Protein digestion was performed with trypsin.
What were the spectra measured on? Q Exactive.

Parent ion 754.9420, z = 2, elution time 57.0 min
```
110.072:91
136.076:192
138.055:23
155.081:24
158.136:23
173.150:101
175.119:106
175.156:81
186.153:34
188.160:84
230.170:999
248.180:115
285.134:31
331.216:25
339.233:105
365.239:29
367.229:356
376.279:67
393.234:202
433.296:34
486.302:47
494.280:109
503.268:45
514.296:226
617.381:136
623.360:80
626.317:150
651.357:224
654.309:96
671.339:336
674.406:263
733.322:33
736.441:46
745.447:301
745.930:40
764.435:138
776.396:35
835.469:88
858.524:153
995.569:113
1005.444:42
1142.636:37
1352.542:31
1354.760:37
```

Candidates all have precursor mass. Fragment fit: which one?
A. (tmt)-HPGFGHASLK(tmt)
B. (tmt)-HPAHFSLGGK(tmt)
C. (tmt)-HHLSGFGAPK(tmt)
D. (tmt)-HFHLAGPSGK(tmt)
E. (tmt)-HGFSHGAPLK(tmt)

D: (tmt)-HFHLAGPSGK(tmt). b and y ion matches: 3 for A, 4 for B, 4 for C, 13 for D and 3 for E.

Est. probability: 99%
What each peak is: immonium H 110.072, int(GP) 155.081, cleaved tag 230.170, int(FH) 285.134, a1 339.233, b1 367.229, y1 376.279, y2 433.296, a2 486.302, b2 514.296, y4 617.381, a3 623.360, b3 651.357, y5 674.406, a4 736.441, y6 745.447, precursor-H2O(2+) 745.930, b4 764.435, b5 835.469, y7 858.524, y8 995.569, y9 1142.636